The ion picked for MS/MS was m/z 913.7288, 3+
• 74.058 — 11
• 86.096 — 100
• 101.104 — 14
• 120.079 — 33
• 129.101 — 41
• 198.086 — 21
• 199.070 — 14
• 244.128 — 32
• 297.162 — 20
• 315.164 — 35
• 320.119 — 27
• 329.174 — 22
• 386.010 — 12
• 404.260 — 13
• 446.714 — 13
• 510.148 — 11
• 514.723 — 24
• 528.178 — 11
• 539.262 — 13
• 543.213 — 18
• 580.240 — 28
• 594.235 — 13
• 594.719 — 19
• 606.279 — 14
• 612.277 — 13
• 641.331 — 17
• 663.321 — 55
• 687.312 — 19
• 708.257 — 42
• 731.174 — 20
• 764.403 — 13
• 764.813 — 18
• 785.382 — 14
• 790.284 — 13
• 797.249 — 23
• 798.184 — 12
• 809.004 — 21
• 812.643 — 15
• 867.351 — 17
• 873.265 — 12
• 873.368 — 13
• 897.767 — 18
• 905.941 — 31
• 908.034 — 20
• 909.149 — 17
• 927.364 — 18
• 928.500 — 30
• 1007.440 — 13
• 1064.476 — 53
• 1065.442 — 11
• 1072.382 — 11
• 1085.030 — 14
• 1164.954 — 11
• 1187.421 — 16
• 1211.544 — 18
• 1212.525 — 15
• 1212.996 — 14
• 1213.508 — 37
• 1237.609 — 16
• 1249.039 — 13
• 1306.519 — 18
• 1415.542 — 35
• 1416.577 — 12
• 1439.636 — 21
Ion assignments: 74.058 is y_1²⁺, 446.714 is y_7²⁺, 1007.440 is y_8, 1064.476 is y_9, 1211.544 is y_10, 606.279 is y_10²⁺, 1439.636 is y_12, 1212.996 is y_21²⁺, 809.004 is y_21³⁺, 244.128 is b_2, 315.164 is b_3, 1072.382 is b_10, 1187.421 is b_11, 1415.542 is b_13, 764.813 is b_14²⁺, 129.101 is y_1-H2O, 908.034 is parent-NH3³⁺, 86.096 is immonium L/I, 120.079 is immonium F, 1213.508 is y_21²⁺ 13C
Putative peptide: KDAPAEDDDDDIDLFGDETEEEKK [highly likely]
Theoretical neutral mass: 2738.1566 Da
Precursor mass error: +2.9 ppm
Backbone bonds with an ion: 11 of 23
Order taken from the database: K1-D2, P4-D10, E18-K23

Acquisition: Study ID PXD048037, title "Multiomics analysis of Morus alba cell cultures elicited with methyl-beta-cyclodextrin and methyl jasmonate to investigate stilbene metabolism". Taxon: Morus alba. Protease used: trypsin. The spectra come from 6550 iFunnel Q-TOF LC/MS, and fragmentation was by CID.